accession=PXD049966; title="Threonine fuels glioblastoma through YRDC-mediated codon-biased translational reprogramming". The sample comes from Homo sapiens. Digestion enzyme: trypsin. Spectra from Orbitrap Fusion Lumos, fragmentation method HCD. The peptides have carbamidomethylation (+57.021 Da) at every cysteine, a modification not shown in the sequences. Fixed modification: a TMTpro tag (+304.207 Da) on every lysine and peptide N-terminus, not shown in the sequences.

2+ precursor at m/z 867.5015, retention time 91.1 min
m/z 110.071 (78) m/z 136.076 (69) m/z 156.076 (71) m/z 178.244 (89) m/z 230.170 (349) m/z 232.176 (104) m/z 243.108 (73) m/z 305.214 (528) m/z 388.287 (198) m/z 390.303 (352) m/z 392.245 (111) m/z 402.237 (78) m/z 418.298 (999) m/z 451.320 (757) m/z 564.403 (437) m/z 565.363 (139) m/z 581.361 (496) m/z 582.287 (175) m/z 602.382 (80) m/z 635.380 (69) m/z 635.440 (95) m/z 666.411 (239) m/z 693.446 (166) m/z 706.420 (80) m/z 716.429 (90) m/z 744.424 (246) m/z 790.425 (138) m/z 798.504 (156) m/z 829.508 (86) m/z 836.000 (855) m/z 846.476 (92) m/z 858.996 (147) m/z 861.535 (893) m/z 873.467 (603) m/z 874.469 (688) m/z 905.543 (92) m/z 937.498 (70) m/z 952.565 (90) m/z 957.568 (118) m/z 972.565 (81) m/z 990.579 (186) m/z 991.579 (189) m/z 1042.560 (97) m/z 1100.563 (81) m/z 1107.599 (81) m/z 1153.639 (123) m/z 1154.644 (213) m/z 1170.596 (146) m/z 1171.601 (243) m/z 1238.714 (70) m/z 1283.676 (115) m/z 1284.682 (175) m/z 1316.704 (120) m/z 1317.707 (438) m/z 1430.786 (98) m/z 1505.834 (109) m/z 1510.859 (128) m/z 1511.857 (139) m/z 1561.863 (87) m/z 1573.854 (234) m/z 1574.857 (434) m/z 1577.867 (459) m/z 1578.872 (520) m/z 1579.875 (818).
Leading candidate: LYYEPAELK
Probability: 99%
Chemical formula: C70[13C]14H130N12[15N]4O22
Theoretical neutral mass: 1732.9897 Da
Mass error: -0.7 ppm
Matched intensity: 44%
Bond coverage: 7 of 8
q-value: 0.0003
Species: Homo sapiens
Precursor neutral mass: 1732.988 Da
Fragment ions:
mz,ion
451.320,y1+
564.403,y2+
693.446,y3+
861.535,y5+
990.579,y6+
1153.639,y7+
1316.704,y8+
418.298,b1+
581.361,b2+
744.424,b3+
873.467,b4+
1170.596,b7+
1283.676,b8+
972.565,y6-H2O+
390.303,a1+
716.429,a3+
858.996,precursor-NH3++
136.076,imm Y
305.214,whole tag
991.579,y6+ M+1
1284.682,b8+ M+1